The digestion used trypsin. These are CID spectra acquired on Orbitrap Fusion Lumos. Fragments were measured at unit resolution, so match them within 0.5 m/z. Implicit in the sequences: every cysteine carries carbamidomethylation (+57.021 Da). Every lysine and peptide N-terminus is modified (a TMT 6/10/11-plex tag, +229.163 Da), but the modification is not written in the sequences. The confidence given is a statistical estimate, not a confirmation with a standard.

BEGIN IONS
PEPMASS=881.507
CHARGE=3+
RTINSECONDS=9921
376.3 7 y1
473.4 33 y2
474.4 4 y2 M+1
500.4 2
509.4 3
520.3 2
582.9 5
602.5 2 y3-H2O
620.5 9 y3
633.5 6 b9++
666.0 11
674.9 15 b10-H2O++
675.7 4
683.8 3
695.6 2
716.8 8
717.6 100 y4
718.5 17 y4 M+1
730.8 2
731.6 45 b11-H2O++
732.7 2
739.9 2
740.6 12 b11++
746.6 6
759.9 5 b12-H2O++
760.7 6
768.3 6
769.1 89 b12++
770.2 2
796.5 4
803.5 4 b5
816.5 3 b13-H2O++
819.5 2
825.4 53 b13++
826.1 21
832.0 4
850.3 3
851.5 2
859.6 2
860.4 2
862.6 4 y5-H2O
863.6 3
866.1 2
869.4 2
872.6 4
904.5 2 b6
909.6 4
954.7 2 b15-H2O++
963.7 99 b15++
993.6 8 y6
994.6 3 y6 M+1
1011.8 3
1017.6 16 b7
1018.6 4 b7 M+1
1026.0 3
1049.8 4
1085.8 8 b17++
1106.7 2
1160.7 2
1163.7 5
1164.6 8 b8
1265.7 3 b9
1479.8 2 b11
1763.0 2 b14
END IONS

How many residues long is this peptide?
19 amino acid residues.

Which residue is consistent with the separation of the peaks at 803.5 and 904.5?
Subtraction gives 101.0, which matches the residue mass of threonine (T) (101.0).

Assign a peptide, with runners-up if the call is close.
SNMIQTIFTTIGLLYPFPK 99%